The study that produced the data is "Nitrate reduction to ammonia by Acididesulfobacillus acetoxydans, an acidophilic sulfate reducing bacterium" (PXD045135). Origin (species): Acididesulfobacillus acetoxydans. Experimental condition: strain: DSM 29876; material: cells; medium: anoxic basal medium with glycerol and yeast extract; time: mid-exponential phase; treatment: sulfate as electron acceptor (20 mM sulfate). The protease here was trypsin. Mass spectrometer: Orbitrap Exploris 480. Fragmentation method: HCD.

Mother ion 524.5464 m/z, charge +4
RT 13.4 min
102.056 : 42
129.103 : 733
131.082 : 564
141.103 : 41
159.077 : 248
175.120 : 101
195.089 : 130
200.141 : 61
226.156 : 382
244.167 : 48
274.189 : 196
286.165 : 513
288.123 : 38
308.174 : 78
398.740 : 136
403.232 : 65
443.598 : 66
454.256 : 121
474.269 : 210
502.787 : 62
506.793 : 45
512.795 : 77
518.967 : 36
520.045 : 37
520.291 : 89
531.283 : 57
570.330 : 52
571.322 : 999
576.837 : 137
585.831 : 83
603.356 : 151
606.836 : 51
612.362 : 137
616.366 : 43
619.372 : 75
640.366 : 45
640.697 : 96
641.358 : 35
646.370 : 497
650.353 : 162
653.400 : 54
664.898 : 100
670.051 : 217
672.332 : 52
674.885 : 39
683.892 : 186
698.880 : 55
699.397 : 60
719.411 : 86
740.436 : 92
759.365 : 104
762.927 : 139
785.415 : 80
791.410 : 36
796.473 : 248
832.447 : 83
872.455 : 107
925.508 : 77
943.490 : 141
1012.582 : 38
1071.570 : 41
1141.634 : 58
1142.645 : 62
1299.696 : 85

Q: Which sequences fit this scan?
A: SAEVRESIAKVEPKPAEVR
Match probability: 0.99
Other possibilities: n/a

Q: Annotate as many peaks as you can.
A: y5 = 571.322, a2 = 131.082, y5^2+ = 286.165, y17^3+ = 646.370, internal PK = 226.156, y7 = 796.473, b2 = 159.077, y18^3+ = 670.051, y4 = 474.269, y2 = 274.189, b12^2+ = 650.353, y16^3+ = 603.356, b9 = 943.490, b14^2+ = 762.927, y11^2+ = 612.362, y7^2+ = 398.740, y8-H2O^2+ = 454.256, b8 = 872.455, b7 = 759.365, y1 = 175.120, precursor-NH3^4+ = 520.291, b12 = 1299.696, b11^2+ = 585.831, y9^2+ = 512.795, y8 = 925.508, y3 = 403.232, y18^4+ = 502.787, internal AK = 200.141, b13^2+ = 698.880, y15^3+ = 570.330, b6 = 672.332, imm E = 102.056, b3 = 288.123, precursor-H2O^4+ = 520.045